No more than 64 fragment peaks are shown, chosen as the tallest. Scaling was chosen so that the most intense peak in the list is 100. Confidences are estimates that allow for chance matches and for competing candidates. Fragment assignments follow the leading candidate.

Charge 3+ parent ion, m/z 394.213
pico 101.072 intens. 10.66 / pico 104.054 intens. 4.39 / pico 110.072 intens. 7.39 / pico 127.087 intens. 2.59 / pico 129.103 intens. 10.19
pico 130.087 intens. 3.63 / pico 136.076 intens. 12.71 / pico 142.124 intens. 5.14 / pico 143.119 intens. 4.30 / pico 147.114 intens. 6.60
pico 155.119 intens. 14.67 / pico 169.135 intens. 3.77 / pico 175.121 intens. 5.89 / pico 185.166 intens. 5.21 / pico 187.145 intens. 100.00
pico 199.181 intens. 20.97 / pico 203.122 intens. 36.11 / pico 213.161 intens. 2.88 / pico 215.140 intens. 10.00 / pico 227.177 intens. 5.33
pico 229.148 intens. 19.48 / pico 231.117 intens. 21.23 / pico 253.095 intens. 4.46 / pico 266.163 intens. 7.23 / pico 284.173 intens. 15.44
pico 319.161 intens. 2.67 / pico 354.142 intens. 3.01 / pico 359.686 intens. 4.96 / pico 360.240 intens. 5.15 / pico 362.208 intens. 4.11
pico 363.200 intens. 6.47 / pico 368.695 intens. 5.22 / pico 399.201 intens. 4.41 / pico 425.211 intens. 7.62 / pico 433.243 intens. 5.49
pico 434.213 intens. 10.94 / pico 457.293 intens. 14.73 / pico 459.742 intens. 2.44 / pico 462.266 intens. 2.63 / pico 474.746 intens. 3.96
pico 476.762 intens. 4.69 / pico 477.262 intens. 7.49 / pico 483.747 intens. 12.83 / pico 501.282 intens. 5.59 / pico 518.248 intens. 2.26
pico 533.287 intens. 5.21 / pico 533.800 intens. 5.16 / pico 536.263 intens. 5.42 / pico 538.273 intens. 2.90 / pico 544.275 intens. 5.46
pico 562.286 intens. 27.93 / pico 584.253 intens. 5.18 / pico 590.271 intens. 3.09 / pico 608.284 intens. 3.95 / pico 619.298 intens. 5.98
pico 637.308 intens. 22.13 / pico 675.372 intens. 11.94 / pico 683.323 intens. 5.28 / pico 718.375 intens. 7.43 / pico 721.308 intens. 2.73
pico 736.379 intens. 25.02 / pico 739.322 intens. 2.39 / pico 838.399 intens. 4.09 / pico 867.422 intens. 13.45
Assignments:
imm. M: 104.05
imm. H: 110.07
y1-H2O: 129.10
y1-NH3: 130.09
y1: 147.11
internal IV-CO: 185.17
a2: 187.15
internal VM-CO: 203.12
internal IV: 213.16
b2: 215.14
internal VM: 231.12
internal HD: 253.10
y2-H2O: 266.16
y2: 284.17
y5++: 319.16
internal THD: 354.14
y6-H2O++: 359.69
y6++: 368.70
y3: 399.20
y7-H2O++: 425.21
y7++: 434.21
y8-H2O++: 474.75
y8++: 483.75
y4-H2O: 518.25
y4: 536.26
y5-H2O: 619.30
y5: 637.31
y6-H2O: 718.38
y6: 736.38
y7: 867.42
Match: TIVMVTHDHK
How sure: almost certain
Modifications: none
Formula: C51H85N15O15S
Monoisotopic mass: 1179.6070 Da
Share of listed intensity explained: 60%
Precursor neutral mass: 1179.617 Da

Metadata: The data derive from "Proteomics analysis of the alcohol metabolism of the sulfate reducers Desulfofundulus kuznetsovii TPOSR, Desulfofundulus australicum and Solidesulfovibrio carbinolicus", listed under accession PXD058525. Experimental condition: material: cells; genotype: wild type; treatment: electron donor: ethanol; dose: 20 mM; medium: sulfate basal medium with cobalt and vitamin B12; time: mid-exponential phase. The sample was digested using trypsin. The mass spectrometer used was Orbitrap Exploris 480, with HCD as the fragmentation method.